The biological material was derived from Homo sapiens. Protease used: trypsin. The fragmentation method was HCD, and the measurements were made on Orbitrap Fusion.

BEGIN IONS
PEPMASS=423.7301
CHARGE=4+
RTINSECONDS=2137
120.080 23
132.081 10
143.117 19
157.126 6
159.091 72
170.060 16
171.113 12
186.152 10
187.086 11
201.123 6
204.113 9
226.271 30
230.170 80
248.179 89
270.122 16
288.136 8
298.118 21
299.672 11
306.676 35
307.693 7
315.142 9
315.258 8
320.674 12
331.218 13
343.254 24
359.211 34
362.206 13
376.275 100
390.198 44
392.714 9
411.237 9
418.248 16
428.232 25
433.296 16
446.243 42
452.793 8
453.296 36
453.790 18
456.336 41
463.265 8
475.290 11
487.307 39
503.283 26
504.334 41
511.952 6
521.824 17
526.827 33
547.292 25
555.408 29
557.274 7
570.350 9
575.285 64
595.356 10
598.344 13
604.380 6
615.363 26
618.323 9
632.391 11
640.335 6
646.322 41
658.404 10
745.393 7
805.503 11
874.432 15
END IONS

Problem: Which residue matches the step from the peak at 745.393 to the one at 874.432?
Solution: The observed gap, 129.039, agrees with the residue mass of glutamate (E), 129.043.

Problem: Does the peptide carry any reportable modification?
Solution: Yes. Modification list: a TMT 6/10/11-plex tag on the N-terminus and a TMT 6/10/11-plex tag on K10.

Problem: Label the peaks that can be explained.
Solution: {"376.28": "y1", "504.33": "y2", "632.39": "y3", "359.21": "b1", "446.24": "b2", "575.29": "b3", "646.32": "b4", "745.39": "b5", "874.43": "b6", "487.31": "y2-NH3", "615.36": "y3-NH3", "428.23": "b2-H2O", "557.27": "b3-H2O", "331.22": "a1", "418.25": "a2", "547.29": "a3", "618.32": "a4", "159.09": "imm. W", "230.17": "whole tag"}

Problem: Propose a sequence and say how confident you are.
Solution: (+229.16)-ESEAVEWQQK(+229.16)
Confidence: almost certain, 99%

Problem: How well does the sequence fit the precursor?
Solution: The error is -1.1 ppm, given a calculated m/z of 423.7306.

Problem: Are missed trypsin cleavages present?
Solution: No missed sites.

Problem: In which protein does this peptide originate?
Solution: Moesin (MSN, P26038), residues 439 to 448.